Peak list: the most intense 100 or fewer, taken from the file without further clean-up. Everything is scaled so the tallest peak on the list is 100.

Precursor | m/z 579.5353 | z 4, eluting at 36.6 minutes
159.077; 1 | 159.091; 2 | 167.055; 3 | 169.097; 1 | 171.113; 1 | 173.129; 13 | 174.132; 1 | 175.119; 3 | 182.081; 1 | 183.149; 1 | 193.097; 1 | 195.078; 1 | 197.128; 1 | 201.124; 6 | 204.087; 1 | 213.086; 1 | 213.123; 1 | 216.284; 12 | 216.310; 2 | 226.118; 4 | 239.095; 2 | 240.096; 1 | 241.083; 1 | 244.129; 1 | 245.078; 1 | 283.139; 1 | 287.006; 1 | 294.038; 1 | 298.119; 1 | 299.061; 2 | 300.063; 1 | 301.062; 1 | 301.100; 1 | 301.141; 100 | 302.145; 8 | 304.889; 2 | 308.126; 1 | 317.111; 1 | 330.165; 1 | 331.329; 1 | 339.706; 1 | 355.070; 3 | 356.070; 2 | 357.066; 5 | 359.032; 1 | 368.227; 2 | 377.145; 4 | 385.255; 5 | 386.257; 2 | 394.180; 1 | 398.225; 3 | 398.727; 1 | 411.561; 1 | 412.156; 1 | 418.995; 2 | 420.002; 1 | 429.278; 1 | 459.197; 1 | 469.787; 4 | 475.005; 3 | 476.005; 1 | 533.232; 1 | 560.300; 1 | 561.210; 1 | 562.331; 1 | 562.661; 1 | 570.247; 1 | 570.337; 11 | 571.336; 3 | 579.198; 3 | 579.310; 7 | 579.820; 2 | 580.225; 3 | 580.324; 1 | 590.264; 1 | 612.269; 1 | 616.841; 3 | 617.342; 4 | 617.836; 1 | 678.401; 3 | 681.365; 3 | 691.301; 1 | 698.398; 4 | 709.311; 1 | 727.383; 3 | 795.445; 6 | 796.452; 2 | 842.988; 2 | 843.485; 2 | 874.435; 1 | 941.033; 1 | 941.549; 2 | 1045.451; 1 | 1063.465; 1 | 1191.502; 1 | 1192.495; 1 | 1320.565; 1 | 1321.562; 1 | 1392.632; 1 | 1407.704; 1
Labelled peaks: 159.091 immonium W | 173.129 a2 | 174.132 a2 isotope | 175.119 y1 | 201.124 b2 | 283.139 internal-PQG | 330.165 b3 | 368.227 y3-NH3 | 385.255 y3 | 386.257 y3 isotope | 394.180 internal-NAAH | 398.225 y7^2+ | 398.727 y7^2+ isotope | 570.337 y5 | 571.336 y5 isotope | 681.365 y6-NH3 | 698.398 y6 | 709.311 internal-PQEEQP | 795.445 y7 | 796.452 y7 isotope
What it could be:
1. SLEWNAAHPQEEQPQGQPIR, 90%
PTMs: none | Calculated mass: 2314.1091 Da | Matched intensity: 22% | Bonds covered: 7 of 19 | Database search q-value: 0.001 | Organism: Hermetia illucens

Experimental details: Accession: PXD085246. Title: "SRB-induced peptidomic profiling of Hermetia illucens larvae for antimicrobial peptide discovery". Species sampled: Hermetia illucens. The spectra come from peptides that were not subjected to protease digestion. Instrument and fragmentation method: Q Exactive HF-X, HCD.